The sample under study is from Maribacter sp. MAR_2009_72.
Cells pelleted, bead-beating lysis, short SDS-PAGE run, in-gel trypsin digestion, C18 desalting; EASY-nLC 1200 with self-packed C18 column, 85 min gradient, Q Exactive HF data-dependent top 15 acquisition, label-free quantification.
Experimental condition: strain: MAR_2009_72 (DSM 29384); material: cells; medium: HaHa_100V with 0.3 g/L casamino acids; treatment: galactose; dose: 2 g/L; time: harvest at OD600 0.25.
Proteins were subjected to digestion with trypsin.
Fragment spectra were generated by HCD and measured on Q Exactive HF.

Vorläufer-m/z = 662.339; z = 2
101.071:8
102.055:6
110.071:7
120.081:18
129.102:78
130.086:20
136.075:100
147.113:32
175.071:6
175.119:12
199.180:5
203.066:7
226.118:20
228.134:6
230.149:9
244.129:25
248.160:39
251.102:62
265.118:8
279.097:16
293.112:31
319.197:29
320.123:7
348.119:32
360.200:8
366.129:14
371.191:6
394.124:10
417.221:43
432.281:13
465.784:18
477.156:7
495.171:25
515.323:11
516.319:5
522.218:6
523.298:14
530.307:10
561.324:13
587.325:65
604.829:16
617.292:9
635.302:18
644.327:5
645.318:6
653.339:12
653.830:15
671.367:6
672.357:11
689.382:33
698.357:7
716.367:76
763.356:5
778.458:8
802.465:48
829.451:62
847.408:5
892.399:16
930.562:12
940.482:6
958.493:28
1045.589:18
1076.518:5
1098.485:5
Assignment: DYDKIQEIATK
Confidence in the match: firm
Modifications: none
Molecular formula: C58H94N14O21
Calculated mass: 1322.6718 Da
Share of listed intensity explained: 58%
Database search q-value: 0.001
Peptide ends: one end was not made by the enzyme
Fragment assignments: 136.075 -> immonium Y; 129.102 -> y1-H2O; 251.102 -> a2; 802.465 -> y7; 248.160 -> y2; 689.382 -> y6; 147.113 -> y1; 319.197 -> y3; 244.129 -> int(DK); 130.086 -> y1-NH3; 1045.589 -> y9; 465.784 -> y8++; 635.302 -> b5; 892.399 -> b7; 279.097 -> b2; 604.829 -> y10++; 653.830 -> parent-NH3++; 523.298 -> y9++; 366.129 -> a3; 561.324 -> y5; 432.281 -> y4; 930.562 -> y8; 653.339 -> parent-H2O++; 672.357 -> y6-NH3; 394.124 -> b3; 617.292 -> b5-H2O; 230.149 -> y2-H2O; 101.071 -> immonium Q; 522.218 -> b4; 371.191 -> int(IQE); 102.055 -> immonium E; 671.367 -> y6-H2O; 763.356 -> b6; 1076.518 -> b9